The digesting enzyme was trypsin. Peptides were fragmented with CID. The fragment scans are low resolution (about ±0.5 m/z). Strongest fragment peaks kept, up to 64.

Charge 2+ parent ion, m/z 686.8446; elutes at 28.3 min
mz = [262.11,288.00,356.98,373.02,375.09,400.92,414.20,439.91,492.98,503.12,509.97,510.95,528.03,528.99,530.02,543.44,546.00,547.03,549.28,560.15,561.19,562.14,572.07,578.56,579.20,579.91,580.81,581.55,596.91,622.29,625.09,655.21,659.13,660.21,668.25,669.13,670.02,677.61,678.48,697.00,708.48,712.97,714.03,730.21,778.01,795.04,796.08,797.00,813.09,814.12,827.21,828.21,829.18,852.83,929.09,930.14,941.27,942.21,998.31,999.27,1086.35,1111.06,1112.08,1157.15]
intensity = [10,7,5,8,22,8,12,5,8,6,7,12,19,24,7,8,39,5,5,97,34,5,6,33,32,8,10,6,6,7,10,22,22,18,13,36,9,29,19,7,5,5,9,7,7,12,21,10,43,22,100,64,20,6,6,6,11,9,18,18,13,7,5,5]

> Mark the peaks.
y2 +SR = 262.11 | y3 +L = 375.09 | y4 +Q = 503.12 | y5 +G = 560.15 | y6 +V = 659.13 | y7 +A = 730.21 | y8 +P = 827.21 | y8++ = 414.20 | y9 +N = 941.27 | y12++ +ASG = 578.56 | b3 +SEA = 288.00 | b6 +SGN = 546.00 | b8 +PA = 714.03 | b9 +V = 813.09 | b6-H2O = 528.03 | b6-NH3 = 528.99 | b7-H2O = 625.09 | b8-NH3 = 697.00 | b9-NH3 = 796.08 | y10 or b11 = 998.31 | precursor-H2O++ = 677.61 | b6-NH3 iso1 = 530.02 | b6 iso1 = 547.03 | y5 iso1 = 561.19 | b9-NH3 iso1 = 797.00 | b9 iso1 = 814.12 | y8 iso1 = 828.21

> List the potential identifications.
SEASGNPAVGQLSR
Probability: 0.99

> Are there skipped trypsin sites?
No, none.

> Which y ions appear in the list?
y2, y3, y4, y5, y6, y7, y8, y9 and y12.

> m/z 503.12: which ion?
Peak at m/z 503.12, assigned y4: the last 4 residues (QLSR), charge 1+.